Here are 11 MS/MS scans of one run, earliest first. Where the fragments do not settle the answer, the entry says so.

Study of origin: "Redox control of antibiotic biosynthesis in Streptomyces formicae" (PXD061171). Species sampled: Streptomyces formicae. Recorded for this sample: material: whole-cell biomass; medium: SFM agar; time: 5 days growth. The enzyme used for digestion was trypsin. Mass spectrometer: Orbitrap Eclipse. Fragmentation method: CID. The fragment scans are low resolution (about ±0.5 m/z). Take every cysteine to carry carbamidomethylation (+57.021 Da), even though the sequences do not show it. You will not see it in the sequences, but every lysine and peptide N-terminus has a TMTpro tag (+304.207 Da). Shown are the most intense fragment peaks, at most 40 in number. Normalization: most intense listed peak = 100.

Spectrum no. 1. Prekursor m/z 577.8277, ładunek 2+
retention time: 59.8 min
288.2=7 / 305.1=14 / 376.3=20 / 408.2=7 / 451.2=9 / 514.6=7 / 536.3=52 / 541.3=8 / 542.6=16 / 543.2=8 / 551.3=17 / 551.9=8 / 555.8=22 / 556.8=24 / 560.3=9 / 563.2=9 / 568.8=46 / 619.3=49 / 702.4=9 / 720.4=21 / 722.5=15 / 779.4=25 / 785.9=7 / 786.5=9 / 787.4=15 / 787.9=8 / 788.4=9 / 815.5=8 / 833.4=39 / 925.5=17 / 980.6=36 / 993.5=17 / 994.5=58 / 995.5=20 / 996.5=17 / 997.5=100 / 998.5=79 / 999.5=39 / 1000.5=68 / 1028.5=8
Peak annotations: y(4) at 536.3, y(7) +GGE at 779.4, b(1) +A at 376.3, b(4) +GGE at 619.3, b(5) +T at 720.4, b(6) +L at 833.4, b(7) +F at 980.6, y(2)-NH3 at 305.1, b(5)-H2O at 702.4, b(6)-H2O at 815.5, precursor-H2O 2+ at 568.8
Shortlist:
* AGGETLFR	99%

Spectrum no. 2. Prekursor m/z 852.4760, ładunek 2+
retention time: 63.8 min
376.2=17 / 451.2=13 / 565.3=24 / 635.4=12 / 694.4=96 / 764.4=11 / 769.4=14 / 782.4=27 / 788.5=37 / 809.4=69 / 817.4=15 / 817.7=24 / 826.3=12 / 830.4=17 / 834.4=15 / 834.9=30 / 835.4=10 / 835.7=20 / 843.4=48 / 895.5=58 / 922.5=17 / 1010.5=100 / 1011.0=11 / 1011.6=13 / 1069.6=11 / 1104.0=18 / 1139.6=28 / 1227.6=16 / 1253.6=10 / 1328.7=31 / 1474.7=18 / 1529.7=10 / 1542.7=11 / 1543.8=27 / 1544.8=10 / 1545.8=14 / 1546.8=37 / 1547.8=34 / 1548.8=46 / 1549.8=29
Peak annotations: y(1) +K at 451.2, y(2) +N at 565.3, y(3) +E at 694.4, y(4) +N(+0.98) at 809.4, y(5) +L at 922.5, y(6) +F at 1069.6, y(8) +GT at 1227.6, y(9) +T at 1328.7, b(1) +A at 376.2, b(4) +TGT at 635.4, b(5) +F at 782.4, b(6) +L at 895.5, b(7) +N(+0.98) at 1010.5, b(8) +E at 1139.6, b(9) +N at 1253.6, b(5)-H2O at 764.4, precursor-H2O 2+ at 843.4
Shortlist:
* ATGTFLN(+0.98)ENK	99%

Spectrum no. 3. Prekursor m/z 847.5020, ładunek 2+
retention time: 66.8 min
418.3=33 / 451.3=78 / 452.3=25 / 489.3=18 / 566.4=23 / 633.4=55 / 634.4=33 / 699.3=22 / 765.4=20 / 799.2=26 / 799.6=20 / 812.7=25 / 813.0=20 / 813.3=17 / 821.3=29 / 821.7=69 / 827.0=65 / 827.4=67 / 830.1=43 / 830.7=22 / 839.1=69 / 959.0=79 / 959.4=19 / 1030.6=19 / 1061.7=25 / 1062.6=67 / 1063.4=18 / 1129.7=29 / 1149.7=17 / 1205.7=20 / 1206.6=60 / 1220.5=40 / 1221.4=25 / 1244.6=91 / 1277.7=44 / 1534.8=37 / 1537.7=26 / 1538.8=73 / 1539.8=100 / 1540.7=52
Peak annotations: y(1) +K at 451.3, y(2) +D at 566.4, y(7) at 1061.7, y(9) +GS at 1205.7, b(1) +L at 418.3, b(2) +A at 489.3, b(4) +GS at 633.4, y(1) 13C at 452.3
Shortlist:
* LAGSPAEVVDK	65%

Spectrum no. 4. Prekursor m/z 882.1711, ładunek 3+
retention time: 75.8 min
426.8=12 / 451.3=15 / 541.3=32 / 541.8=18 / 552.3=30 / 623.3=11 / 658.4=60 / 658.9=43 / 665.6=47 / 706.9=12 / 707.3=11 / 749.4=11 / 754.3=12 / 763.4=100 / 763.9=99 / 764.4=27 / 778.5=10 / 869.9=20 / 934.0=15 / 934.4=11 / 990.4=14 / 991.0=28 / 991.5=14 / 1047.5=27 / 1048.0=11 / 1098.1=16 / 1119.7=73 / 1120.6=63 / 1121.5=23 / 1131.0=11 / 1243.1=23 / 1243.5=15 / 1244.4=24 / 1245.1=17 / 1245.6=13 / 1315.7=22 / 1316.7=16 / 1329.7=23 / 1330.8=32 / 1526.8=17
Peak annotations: y(1) +K at 451.3, y(2) +T at 552.3, y(4) +II at 778.5, y(7) +PDE at 1119.7, y(9) +PI at 1329.7, b(2) 2+ +KD at 426.8, b(4) 2+ +ND at 541.3, b(5) +Y at 1244.4, b(6) +A at 1315.7, b(6) 2+ at 658.4, b(7) 2+ +P at 706.9, b(8) 2+ +I at 763.4, b(10) 2+ +PD at 869.9, b(11) 2+ +E at 934.0, b(12) 2+ +I at 991.0, b(13) 2+ +I at 1047.5, b(14) 2+ +T at 1098.1, b(8)-H2O 2+ at 754.3, y(3) or y(9) 2+ at 665.6, y(7) 13C at 1120.6, b(6) 13C at 1316.7
Shortlist:
* KDNDYAPIPDEIITK	99%

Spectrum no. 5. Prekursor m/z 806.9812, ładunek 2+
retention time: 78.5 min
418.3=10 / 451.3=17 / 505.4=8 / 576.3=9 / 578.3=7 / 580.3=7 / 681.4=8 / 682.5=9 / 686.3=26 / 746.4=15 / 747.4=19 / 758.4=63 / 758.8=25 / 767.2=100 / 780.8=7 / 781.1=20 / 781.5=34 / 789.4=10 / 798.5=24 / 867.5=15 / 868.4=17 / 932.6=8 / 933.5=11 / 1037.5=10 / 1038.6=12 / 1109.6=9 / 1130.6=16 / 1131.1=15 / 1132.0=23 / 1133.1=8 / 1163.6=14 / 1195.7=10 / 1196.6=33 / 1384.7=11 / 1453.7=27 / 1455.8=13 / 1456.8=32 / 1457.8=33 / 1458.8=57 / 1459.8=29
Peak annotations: y(1) +K at 451.3, y(2) +E at 580.3, y(3) +T at 681.4, y(4) +W at 867.5, y(6) +GI at 1037.5, y(8) +SA at 1195.7, b(1) +L at 418.3, b(2) +S at 505.4, b(3) +A at 576.3, b(5) +GI at 746.4, b(6) +W at 932.6
Shortlist:
* LSAGIWTEK	90%

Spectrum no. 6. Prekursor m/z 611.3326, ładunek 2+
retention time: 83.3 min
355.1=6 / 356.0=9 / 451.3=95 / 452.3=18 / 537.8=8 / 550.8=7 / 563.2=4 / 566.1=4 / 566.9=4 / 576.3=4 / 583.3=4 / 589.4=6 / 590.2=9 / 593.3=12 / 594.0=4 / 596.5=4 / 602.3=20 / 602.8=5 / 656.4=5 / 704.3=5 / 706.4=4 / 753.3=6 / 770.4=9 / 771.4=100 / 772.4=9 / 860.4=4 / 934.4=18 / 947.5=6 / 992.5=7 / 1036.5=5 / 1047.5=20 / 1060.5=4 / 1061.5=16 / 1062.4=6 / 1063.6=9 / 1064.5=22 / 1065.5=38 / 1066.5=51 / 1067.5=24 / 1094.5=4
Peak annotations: y(3) +YLR at 451.3, y(6) +GFD at 770.4, b(1) +F at 452.3, b(3) +GF at 656.4, b(4) +D at 771.4, b(5) +Y at 934.4, b(6) +L at 1047.5, precursor-H2O 2+ at 602.3, b(4) 13C at 772.4
Shortlist:
* FGFDYLR	99%

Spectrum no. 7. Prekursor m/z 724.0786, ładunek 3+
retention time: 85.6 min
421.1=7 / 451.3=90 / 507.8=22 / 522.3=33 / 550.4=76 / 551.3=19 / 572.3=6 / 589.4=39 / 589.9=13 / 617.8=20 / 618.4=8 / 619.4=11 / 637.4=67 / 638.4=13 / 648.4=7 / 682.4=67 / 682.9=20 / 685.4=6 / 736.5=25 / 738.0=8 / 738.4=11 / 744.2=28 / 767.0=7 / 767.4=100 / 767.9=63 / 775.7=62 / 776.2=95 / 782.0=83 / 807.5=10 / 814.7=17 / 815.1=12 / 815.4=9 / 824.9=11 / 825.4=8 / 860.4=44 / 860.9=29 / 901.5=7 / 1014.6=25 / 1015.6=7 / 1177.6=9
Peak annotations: y(1) +K at 451.3, y(2) +A at 522.3, y(3) +D at 637.4, y(4) +V at 736.5, y(5) +A at 807.5, b(3) +APV at 572.3, b(4) +I at 685.4, b(6) +TD at 901.5, b(7) +I at 1014.6, b(7) 2+ at 507.8, b(8) +Y at 1177.6, b(8) 2+ at 589.4, b(9) 2+ +G at 617.8, b(10) 2+ +E at 682.4, b(12) 2+ +AV at 767.4, b(13) 2+ +D at 824.9, b(14) 2+ +A at 860.4, y(3)-H2O at 619.4, y(3) 13C at 638.4, b(7) 13C at 1015.6
Shortlist:
* APVITDIYGEAVDAK	99%

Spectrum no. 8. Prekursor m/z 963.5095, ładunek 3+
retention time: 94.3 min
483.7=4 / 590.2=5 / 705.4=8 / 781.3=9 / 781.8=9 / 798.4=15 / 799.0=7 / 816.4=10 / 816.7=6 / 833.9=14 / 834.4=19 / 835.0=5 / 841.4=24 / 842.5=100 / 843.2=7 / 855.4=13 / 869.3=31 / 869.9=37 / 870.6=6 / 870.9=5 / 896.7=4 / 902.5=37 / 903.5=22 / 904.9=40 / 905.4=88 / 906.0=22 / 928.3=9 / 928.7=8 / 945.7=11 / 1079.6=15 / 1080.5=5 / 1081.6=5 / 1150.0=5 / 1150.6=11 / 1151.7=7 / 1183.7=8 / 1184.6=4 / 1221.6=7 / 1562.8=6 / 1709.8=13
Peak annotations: y(4) at 798.4, y(6) 2+ +PA at 483.7, y(7) +L at 1079.6, y(8) +A at 1150.6, y(9) +A at 1221.6, y(18) 2+ at 1150.0, b(3) +GLD at 590.2, b(10) 2+ at 705.4, b(12) 2+ +WA at 834.4, b(13) 2+ +A at 869.9, b(14) 2+ +A at 905.4, y(4)-NH3 at 781.3, a(13) at 1709.8, y(7) 13C at 1080.5
Shortlist:
* GLDPVEHVEEWAAALPAAM(+15.99)EK picked at isotope +1	90%

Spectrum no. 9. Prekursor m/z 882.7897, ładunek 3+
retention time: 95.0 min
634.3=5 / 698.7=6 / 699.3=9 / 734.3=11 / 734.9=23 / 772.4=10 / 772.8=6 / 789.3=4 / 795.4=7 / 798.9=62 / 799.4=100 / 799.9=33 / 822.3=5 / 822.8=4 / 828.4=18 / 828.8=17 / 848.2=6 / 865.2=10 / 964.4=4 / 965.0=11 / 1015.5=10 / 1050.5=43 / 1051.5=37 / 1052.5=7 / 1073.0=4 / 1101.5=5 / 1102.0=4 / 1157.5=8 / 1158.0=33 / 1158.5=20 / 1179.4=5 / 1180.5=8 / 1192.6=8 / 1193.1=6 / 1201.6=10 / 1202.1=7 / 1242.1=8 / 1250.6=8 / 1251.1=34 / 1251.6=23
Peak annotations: y(10) at 1050.5, y(11) +E at 1179.4, y(12) +A at 1250.6, b(10) 2+ at 634.3, b(11) 2+ +E at 699.3, b(12) 2+ +A at 734.3, b(13) 2+ +E at 799.4, b(17) 2+ at 1015.5, b(20) 2+ +DGL at 1158.0, b(21) 2+ +S at 1201.6, b(22) 2+ +V at 1251.1
Shortlist:
* DLLHAIATGAEAEPSFTDGLSVQ	90%

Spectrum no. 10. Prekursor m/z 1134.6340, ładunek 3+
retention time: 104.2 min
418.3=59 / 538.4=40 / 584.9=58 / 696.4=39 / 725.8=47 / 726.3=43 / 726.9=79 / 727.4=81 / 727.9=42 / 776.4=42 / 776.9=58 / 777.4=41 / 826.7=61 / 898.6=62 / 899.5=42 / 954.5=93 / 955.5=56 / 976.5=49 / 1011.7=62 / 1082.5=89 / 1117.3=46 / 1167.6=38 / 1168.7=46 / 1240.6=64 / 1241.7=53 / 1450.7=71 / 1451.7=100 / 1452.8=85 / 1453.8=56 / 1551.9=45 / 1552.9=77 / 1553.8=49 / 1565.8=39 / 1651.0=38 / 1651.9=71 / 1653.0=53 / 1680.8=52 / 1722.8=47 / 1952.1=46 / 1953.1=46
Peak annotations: y(2) +SK at 538.4, y(4) +SA at 696.4, y(7) +GSN at 954.5, y(8) +Q at 1082.5, y(10) +TG at 1240.6, y(12) +PI at 1450.7, y(12) 2+ at 725.8, y(13) +D at 1565.8, y(20) 2+ at 1117.3, b(1) +L at 418.3, b(7) at 898.6, b(8) +L at 1011.7, b(14) at 1551.9, b(15) +V at 1651.0, b(18) 2+ +AND at 976.5, b(7) 13C at 899.5, y(7) 13C at 955.5, y(10) 13C at 1241.7
Shortlist:
* LPGGGLVLGVADVVVANDPITGQGSNSASK picked at isotope +1	70%
* LPGGGLVLGVADVVVAN(+0.98)DPITGQGSNSASK	5%

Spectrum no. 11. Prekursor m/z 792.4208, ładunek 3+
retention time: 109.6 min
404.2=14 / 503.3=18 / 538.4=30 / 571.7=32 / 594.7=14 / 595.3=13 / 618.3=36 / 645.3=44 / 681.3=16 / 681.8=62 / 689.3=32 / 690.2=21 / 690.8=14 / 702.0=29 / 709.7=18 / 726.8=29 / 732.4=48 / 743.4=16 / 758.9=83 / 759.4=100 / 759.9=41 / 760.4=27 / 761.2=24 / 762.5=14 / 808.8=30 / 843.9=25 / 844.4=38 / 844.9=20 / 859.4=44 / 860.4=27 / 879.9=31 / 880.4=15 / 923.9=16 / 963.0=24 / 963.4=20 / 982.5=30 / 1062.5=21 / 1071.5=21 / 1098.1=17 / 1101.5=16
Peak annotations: y(4) at 503.3, y(5) +D at 618.3, y(6) +A at 689.3, y(7) +A at 760.4, y(8) +V at 859.4, b(7) 2+ at 538.4, b(11) 2+ at 759.4, b(13) 2+ +VA at 844.4, b(14) 2+ +A at 879.9, b(18) 2+ at 1101.5, y(7)-NH3 at 743.4, y(3) or b(1) at 404.2, y(11) 2+ or b(8) 2+ at 594.7, y(8) 13C at 860.4
Shortlist:
* VWDAVEALDNVVAADVQTR	90%